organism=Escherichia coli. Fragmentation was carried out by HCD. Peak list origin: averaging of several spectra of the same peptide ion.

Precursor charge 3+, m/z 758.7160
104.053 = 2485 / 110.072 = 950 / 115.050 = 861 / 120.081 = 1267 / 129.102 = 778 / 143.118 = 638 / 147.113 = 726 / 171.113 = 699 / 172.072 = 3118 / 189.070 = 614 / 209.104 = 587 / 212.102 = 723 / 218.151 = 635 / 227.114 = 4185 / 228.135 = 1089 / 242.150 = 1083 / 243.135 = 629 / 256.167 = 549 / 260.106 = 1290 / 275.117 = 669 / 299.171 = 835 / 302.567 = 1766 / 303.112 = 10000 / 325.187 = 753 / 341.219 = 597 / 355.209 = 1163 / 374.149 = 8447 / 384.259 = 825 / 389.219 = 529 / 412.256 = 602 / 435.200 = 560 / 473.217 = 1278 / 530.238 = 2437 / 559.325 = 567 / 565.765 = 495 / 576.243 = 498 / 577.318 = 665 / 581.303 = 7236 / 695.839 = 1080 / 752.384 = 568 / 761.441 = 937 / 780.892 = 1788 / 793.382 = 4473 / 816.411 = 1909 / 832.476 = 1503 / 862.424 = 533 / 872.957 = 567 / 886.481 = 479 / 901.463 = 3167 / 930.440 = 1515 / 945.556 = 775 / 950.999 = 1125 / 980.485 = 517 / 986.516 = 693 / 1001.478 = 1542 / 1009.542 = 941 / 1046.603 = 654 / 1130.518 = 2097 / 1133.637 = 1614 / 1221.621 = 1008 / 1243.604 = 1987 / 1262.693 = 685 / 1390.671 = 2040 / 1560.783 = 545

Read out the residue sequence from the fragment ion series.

Precursor m/z = 758.7160, charge = 3+, neutral mass = 2273.126 Da.

y series from the C-terminal end, starting value H2O + H+ (19.018):
y1 147.113: +128.095 = K
y2 218.151: +71.038 = A
y3 355.209: +137.058 = H
y5 581.303: +226.094 = possibly E + P
y7 793.382: +212.079 = possibly D + P
y8 930.440: +137.058 = H
y9 1001.478: +71.038 = A
y10 1130.518: +129.040 = E
y11 1243.604: +113.086 = L/I
y12 1390.671: +147.067 = F
y14 1560.783: +170.112 = possibly A + V, or G + L/I
Step from the last y ion to MH+: 713.35 = a gap, left open

b series read N-terminus first; origin at a proton (1.007):
b ion 115.050: +114.043 = maybe N, or G + G
b ion 172.072: +57.022 = G
b ion 303.112: +131.040 = M
b ion 374.149: +71.037 = A
b ion 473.217: +99.068 = V
b ion 530.238: +57.021 = G

The complement of y 1560.783 lies 184.12 from b 530.238: possibly A + L/I

Sequence with mass gaps: [114.043]GMAVG[184.12][170.112]FLEAH[212.079][226.094]HAK. Any L could be I.

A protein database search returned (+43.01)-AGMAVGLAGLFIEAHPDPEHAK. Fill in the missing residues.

(+43.01)-A accounts for the 114.043 gap (calc. 114.043).
LA accounts for the 184.12 gap (calc. 184.121).
GL accounts for the 170.112 gap (calc. 170.106).
PD accounts for the 212.079 gap (calc. 212.080).
PE accounts for the 226.094 gap (calc. 226.095).
Total: 2273.126 Da calculated, 2273.126 Da from the precursor.

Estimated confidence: 0.99
Fragment ions: 303.112 (b3), 374.149 (b4), 581.303 (y5), 793.382 (y7), 901.463 (y17 2+), 172.072 (b2), 104.053 (imm. M), 530.238 (b6), 1130.518 (y10), 1390.671 (y12), 1243.604 (y11), 816.411 (y15 2+), 780.892 (y14 2+), 1001.478 (y9), 930.440 (y8), 260.106 (int GMA), 473.217 (b5), 120.081 (imm. F), 355.209 (y3), 950.999 (y18 2+), 228.135 (int AVG), 242.150 (int GLA), 695.839 (y12 2+), 110.072 (imm. H), 115.050 (b1), 299.171 (int GLAG), 129.102 (y1-H2O), 147.113 (y1), 171.113 (int AV), 986.516 (y19 2+), 275.117 (a3), 143.118 (int AV-CO), 218.151 (y2), 243.135 (int IE), 189.070 (int GM), 341.219 (int AVGL), 209.104 (int AH), 752.384 (y13 2+), 872.957 (y16 2+), 435.200 (int EAHP), 1560.783 (y14), 389.219 (int AGLF), 576.243 (int PDPEH), 565.765 (y10 2+)